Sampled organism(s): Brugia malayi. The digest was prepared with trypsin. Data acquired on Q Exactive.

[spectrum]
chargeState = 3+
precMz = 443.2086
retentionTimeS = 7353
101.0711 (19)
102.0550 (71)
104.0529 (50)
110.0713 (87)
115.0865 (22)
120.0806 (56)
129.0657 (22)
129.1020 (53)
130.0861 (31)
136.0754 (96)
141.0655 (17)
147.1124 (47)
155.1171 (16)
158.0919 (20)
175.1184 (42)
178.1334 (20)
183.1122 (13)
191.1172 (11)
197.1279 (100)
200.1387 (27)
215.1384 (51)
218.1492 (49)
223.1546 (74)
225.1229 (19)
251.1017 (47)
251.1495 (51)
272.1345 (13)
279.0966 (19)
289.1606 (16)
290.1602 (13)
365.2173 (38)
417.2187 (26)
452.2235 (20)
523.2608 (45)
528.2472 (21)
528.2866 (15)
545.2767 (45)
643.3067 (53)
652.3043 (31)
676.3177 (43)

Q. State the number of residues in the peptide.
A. 11 amino acid residues.

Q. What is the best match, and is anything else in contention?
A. HISNAEMQQNR
Confidence: 99%

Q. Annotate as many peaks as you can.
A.
101.0711	imm Q
102.0550	imm E
104.0529	imm M
110.0713	imm H
158.0919	y(1)-NH3
175.1184	y(1)
223.1546	a(2)
251.1495	b(2)
272.1345	y(2)-NH3
289.1606	y(2)
417.2187	y(3)
452.2235	b(4)
523.2608	b(5)
528.2472	y(4)-NH3
545.2767	y(4)
652.3043	b(6)
676.3177	y(5)